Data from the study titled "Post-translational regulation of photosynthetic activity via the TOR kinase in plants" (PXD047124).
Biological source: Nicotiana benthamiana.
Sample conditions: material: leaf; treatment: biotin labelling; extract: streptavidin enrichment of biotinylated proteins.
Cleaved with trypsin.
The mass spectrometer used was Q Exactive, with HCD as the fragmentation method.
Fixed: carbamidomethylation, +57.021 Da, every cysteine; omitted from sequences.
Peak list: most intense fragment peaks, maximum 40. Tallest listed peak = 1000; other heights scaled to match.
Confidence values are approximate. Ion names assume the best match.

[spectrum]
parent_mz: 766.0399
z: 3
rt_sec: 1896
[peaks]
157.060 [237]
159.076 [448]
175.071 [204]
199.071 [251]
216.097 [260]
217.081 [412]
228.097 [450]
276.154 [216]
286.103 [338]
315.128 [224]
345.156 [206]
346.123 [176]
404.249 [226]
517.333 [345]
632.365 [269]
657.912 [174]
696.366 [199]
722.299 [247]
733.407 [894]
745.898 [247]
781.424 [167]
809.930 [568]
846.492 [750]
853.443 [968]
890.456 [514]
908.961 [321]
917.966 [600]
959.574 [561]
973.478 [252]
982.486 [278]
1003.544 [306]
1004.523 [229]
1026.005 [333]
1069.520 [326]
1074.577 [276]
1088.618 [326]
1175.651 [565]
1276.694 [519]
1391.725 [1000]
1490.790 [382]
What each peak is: 276.154 = y2, 404.249 = y3, 517.333 = y4, 632.365 = y5, 733.407 = y6, 846.492 = y7, 959.574 = y8, 1088.618 = y9, 1175.651 = y10, 1276.694 = y11, 1391.725 = y12, 696.366 = y12^2, 1490.790 = y13, 745.898 = y13^2, 781.424 = y14^2, 809.930 = y15^2, 853.443 = y16^2, 917.966 = y17^2, 982.486 = y18^2, 1026.005 = y19^2, 1069.520 = y20^2, 159.076 = b2, 908.961 = y17-H2O^2, 973.478 = y18-H2O^2, 228.097 = b3-H2O, 315.128 = b4-H2O, 157.060 = internal-SS-H2O, 175.071 = internal-SS, 199.071 = internal-SE-H2O, 216.097 = internal-SGA, 217.081 = internal-SE, 346.123 = internal-SEE
Likeliest peptide: ASSSEESGAVDTSELLTDLKEK
Est. probability: 0.99
Other candidates: none
Mods: none | Precursor error: +0.6 ppm | Share of listed intensity explained: 85% | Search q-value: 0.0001